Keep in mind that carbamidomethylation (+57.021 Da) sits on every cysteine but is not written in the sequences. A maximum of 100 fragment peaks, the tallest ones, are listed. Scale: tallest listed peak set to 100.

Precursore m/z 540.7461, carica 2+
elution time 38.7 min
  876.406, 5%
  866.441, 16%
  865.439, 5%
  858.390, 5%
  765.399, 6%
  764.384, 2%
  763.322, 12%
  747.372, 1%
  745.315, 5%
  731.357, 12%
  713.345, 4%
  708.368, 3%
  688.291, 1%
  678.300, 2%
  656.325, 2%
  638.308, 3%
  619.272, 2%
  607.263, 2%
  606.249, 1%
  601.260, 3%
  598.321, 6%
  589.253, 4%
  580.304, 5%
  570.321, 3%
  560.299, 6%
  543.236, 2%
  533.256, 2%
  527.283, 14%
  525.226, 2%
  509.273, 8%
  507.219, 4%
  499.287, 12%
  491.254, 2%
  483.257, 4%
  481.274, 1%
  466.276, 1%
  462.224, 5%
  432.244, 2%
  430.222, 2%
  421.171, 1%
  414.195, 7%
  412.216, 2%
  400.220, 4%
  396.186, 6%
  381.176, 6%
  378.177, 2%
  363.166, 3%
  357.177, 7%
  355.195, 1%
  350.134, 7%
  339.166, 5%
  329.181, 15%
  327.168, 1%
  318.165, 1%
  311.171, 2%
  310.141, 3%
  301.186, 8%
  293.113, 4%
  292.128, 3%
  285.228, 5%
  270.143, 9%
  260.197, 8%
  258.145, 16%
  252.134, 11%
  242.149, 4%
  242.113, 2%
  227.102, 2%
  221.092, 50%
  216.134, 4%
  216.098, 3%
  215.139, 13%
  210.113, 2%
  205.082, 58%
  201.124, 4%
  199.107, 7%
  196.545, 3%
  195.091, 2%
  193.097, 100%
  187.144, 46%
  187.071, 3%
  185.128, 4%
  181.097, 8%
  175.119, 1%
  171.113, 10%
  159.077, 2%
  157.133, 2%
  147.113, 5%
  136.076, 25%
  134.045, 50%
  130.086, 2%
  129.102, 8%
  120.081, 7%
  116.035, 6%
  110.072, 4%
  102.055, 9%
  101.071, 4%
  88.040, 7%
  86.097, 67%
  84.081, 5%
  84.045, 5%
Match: GYEPTASGLAD
ID confidence: 99%
Not ruled out: none in contention
Chemical formula: C46H69N11O19
Precursor error: +0.5 ppm
Species: Sordaria macrospora
Observed mass: 1079.478 Da
Fragment assignments:
193.097,a2
86.097,imm. L/I
205.082,y2
221.092,b2
134.045,y1
136.076,imm. Y
258.145,int. SGL
329.181,int. ASGL
527.283,int. PTASGL
731.357,y8
763.322,b8
252.134,int. PTA-H2O
171.113,int. GL
102.055,imm. E
270.143,int. PTA
181.097,int. PT-H2O
357.177,y4-H2O
350.134,b3
199.107,int. PT
414.195,int. PTASG
88.040,imm. D
116.035,y1-H2O
462.224,y5
876.406,b9
745.315,b8-H2O
84.045,imm. E-H2O
242.149,int. GLA
185.128,int. LA
713.345,y8-H2O
293.113,int. YE
187.071,y2-H2O
601.260,b6-H2O
216.098,int. ASG
157.133,int. LA-CO
227.102,int. EP
619.272,b6
533.256,y6
159.077,int. AS
688.291,b7-H2O
318.165,y3

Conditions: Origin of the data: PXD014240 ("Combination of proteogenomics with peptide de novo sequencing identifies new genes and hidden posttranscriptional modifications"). The sample was sourced from Sordaria macrospora. Experimental condition: strain: R19027 (wild type); genotype: wild type; genome: PRJNA391581; material: mycelium; time: 7 days; medium: BMM liquid medium; method: trypsin digestion, pH 8. Digestion protease: trypsin.